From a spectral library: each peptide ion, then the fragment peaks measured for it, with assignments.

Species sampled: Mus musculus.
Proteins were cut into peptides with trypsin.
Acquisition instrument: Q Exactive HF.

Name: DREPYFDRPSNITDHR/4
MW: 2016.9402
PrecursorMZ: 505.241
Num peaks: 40
110.07 13 imm. H
120.08 55 imm. F
127.09 49
129.10 10
136.08 39 imm. Y
147.11 7
155.08 39
159.09 24
175.12 42 y1
207.11 16
226.12 8
235.11 8
290.15 34
294.17 7 y2-18
312.18 89 y2
395.20 20
401.18 23 b3
427.20 15 y3
486.90 15
498.23 15 b4
528.25 30 y4
540.25 7 b8(2+)
588.28 28
623.29 8 b10-18(2+)
632.29 18 b10(2+)
645.80 68
661.30 13 b5
672.80 8
675.31 21
679.33 8 y11(2+)
679.83 9 y11(2+)+i
681.31 100
686.31 12
689.31 75 b11(2+)
731.86 11
732.35 10
775.37 21
862.41 11
967.42 8
1046.47 8
P(correct): 0.99

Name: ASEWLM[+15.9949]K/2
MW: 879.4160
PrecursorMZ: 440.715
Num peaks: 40
102.06 81 imm. E
113.07 29
120.08 13
129.10 82 y1-18
130.09 24 y1-17
131.08 100 a2
141.07 27 b2-18
147.11 50 y1
155.08 20
159.08 66 b2
159.09 40 imm. W
173.09 59
189.09 34 internal SE-28
199.07 22 internal SE-18
201.09 26
203.10 20
207.11 12
217.08 26 internal SE
230.15 28 y2-64
231.10 28
258.14 15
261.13 13 internal LM[+15.9949]
270.11 23 b3-18
294.15 94 y2
343.23 22 y3-64
403.16 13 internal SEW
407.23 69 y3
411.20 15
444.76 12
529.31 45 y4-64
559.81 12
593.31 81 y4
640.34 19
646.35 14
650.39 21
658.36 42 y5-64
704.34 15 y5-18
722.35 45 y5
745.39 37 y6-64
809.38 43 y6
P(correct): 0.99

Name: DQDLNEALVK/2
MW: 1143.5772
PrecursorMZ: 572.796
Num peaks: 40
101.07 10 imm. Q
115.05 7
120.08 13
129.07 14
129.10 30 y1-18
130.09 22 y1-17
133.06 100
136.08 8
147.11 51 y1
175.12 17
184.07 9
197.13 7
201.12 13
209.06 14
215.14 7
216.10 7 a2
226.08 17 b2-18
227.07 36 b2-17
244.09 74 b2
246.18 32 y2
255.14 57
272.17 12
282.07 11
315.13 23 internal NEA
324.08 12
342.09 26 b3-17
359.12 42 b3
359.27 18 y3
422.69 8
428.21 19 internal LNEA
430.30 25 y4
499.28 7
543.24 15
554.35 23
555.34 11
559.35 14 y5
656.33 12
673.39 44 y6
786.47 29 y7
901.50 64 y8
P(correct): 0.99

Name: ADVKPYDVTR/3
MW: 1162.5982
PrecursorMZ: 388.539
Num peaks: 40
104.05 13
115.09 5
120.08 10
129.10 100
130.09 5
133.09 4
136.08 6 imm. Y
141.07 22
147.11 12
157.13 8
159.08 16 a2
169.13 5
175.12 21 y1
185.13 5
185.16 5
187.07 10 b2
187.11 12
187.14 17
204.13 5
215.14 6
223.06 7
226.12 5
272.17 9
276.06 4
276.17 9 y2
288.20 20
375.23 14 y3
375.69 12 y6(2+)
376.15 5 internal PYD
403.23 7
439.74 11 y7(2+)
488.28 5
490.26 10 y4
490.30 11
559.32 7
591.33 8
646.35 14
653.32 7 y5
676.38 6
750.38 65 y6
P(correct): 0.99